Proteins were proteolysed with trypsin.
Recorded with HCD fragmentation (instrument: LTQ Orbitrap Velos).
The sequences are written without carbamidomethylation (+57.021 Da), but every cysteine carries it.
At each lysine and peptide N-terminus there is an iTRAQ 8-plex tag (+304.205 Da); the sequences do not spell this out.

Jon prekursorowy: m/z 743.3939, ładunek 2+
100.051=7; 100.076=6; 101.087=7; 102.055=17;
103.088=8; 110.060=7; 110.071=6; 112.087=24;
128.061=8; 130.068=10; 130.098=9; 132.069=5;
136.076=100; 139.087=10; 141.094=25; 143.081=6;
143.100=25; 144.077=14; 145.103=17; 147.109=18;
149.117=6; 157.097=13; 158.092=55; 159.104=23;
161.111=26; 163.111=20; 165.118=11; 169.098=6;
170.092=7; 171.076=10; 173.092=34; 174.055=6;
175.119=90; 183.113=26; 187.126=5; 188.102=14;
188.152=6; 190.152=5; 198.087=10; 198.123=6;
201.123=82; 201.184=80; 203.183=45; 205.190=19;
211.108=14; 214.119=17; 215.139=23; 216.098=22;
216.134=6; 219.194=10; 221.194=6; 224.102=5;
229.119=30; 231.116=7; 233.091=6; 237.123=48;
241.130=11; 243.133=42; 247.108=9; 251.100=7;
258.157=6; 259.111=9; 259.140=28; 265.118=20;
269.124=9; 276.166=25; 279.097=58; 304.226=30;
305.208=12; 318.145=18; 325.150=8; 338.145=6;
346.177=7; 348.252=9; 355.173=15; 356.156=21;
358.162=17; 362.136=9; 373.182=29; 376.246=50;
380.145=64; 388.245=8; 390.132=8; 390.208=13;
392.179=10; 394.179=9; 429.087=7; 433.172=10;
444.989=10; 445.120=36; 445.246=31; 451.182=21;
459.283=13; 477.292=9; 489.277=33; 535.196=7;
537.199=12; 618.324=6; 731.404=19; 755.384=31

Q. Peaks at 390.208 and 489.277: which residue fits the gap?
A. Gap: 99.069 | Match: valine (V) | Residue mass: 99.068

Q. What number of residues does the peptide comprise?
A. Number of residues: 10.

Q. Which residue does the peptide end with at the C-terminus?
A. R = arginine.

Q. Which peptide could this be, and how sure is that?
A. ATYDIEVNTR (confident, 99%)

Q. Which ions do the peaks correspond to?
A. 175.119 y1, 276.166 y2, 390.208 y3, 489.277 y4, 618.324 y5, 731.404 y6, 376.246 b1, 477.292 b2, 755.384 b4, 158.092 y1-NH3, 258.157 y2-H2O, 259.140 y2-NH3, 373.182 y3-NH3, 459.283 b2-H2O, 348.252 a1, 358.162 DIE internal, 362.136 TYD-H2O internal, 380.145 TYD internal, 392.179 YDI internal, 102.055 immonium E, 112.087 immonium R-NH3, 136.076 immonium Y, 305.208 whole tag